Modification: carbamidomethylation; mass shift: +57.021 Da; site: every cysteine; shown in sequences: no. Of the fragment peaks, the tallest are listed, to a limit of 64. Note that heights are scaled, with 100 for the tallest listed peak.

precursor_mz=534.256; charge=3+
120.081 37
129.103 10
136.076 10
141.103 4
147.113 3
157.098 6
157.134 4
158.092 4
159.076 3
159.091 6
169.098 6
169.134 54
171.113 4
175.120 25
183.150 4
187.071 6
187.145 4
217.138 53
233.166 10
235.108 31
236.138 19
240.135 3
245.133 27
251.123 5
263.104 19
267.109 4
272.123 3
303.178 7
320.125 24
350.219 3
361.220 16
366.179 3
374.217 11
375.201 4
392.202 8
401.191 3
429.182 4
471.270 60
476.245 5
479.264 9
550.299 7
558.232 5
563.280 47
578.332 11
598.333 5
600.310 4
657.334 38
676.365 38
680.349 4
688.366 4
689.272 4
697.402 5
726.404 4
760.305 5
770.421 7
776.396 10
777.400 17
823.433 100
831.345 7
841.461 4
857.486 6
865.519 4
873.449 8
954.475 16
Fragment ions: 823.433 [y9-H2O], 471.270 [y5], 657.334 [y7], 175.120 [y1], 236.138 [y5²⁺], 374.217 [y4], 303.178 [y3], 770.421 [y8], 831.345 [b9], 159.091 [immonium W], 760.305 [b8], 558.232 [b6], 158.092 [a3], 429.182 [b5], 689.272 [b7], 600.310 [y6], 841.461 [y9], 401.191 [a5], 240.135 [int. PAA]
Candidate: AGGGWEMAAIGEPAAGR
Match confidence: almost certain, 99%
Elemental formula: C68H105N21O22S
Calculated mass: 1599.7464 Da
Protein match: Stress response protein SCP2 (yceC1, A0ABY3YVC0)
Residues: 164-180
Taxon: Streptomyces rimosus
Observed mass: 1599.746 Da
Order taken from the database: A1-W5, A15-G16

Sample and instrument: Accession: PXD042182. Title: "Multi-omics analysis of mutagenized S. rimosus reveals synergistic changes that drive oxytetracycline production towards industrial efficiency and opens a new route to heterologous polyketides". The origin of the sample is Streptomyces rimosus subsp. rimosus. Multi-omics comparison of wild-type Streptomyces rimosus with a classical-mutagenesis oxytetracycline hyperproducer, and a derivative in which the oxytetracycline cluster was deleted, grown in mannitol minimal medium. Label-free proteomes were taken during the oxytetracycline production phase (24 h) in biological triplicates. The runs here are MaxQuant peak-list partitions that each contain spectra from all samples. Sample conditions: material: cells. Digestion protease: trypsin. Acquisition was done on Q Exactive HF. Charge deconvolution was applied to those fragments whose charge was readable.